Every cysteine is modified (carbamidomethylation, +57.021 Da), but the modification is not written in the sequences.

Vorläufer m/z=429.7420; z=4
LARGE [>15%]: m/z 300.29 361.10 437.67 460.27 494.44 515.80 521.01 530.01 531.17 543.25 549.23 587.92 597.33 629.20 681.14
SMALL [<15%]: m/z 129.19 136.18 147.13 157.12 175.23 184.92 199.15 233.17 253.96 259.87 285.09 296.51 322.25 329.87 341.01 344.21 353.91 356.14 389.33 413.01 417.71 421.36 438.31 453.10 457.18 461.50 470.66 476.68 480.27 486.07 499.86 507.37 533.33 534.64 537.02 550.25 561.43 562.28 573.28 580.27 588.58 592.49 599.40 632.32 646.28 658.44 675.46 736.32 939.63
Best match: AGARPAPRPPSPTVWR (confidence 99%)
Modifications: none | Molecular formula: C77H122N26O19 | Protein match: Pseudouridine synthase (KEC54_21785, A0AAX3WC06) | Location: 330-345 | Protein's organism: Methylorubrum extorquens | Precursor neutral mass: 1714.939 Da | Order not fixed by the main ion series: A3-R4, P5-A6, P7-R8, P9-S11, V14-W15
Fragment ions: 175.23 y1+ | 460.27 y3+ | 561.43 y4+ | 658.44 y5+ | 329.87 y5++ | 939.63 y8+ | 470.66 y8++ | 597.33 y10++ | 681.14 y12++ | 549.23 y15+++ | 129.19 b2+ | 356.14 b4+ | 389.33 b8++ | 530.01 b11++ | 629.20 b13++ | 344.21 y2-NH3+ | 587.92 y10-H2O++ | 507.37 b6-NH3+ | 521.01 b11-H2O++

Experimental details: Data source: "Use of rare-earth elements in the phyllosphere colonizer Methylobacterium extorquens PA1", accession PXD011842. The sample was sourced from Methylorubrum extorquens PA1. The sample: strain: PA1; material: bacterial cells. Proteins were subjected to digestion with trypsin. MS/MS on Orbitrap Fusion, fragmentation by HCD. MS2 resolution: low (0.5 m/z tolerance).